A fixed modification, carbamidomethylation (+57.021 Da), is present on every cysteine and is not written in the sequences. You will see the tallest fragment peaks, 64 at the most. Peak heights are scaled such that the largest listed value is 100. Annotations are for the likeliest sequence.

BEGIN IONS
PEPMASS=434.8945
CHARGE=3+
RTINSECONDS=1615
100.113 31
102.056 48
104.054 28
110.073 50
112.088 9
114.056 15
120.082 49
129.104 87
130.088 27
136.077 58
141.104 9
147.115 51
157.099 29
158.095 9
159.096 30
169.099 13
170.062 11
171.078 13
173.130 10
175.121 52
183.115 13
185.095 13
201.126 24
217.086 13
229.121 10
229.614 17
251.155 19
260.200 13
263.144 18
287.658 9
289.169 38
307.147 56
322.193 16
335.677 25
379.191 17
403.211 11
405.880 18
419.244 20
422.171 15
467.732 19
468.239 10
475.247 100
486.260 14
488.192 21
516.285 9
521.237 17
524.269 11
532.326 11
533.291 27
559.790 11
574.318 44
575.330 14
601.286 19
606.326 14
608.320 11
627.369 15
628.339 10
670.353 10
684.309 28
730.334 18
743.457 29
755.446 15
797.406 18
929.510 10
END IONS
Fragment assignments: {"H immonium": 110.07, "y1-H2O": 129.10, "y1-NH3": 130.09, "Y immonium": 136.08, "y1": 147.12, "a2": 157.10, "b2": 185.10, "y2": 307.15, "int. ALH": 322.19, "y10 3+": 405.88, "int. PALH": 419.24, "y3": 422.17, "y7 2+": 467.73, "y4": 521.24, "y8 2+": 524.27, "int. PALHL": 532.33, "y9 2+": 559.79, "y10 2+": 608.32, "y5": 684.31, "y6": 797.41}
First choice: SPALHLYVDCK - high
Elemental formula: C58H91N15O17S
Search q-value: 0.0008
Source protein: Thrombospondin-3 (THBS3, P49746)
Location: 136-146
Peptide ends: one end was not made by the enzyme
Order not fixed by the main ion series: none

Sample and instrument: Organism: Homo sapiens. Sample conditions: strain: HK-2; material: cells; treatment: sodium oxalate. Digested with trypsin. Acquisition details: instrument Q Exactive, fragmentation HCD.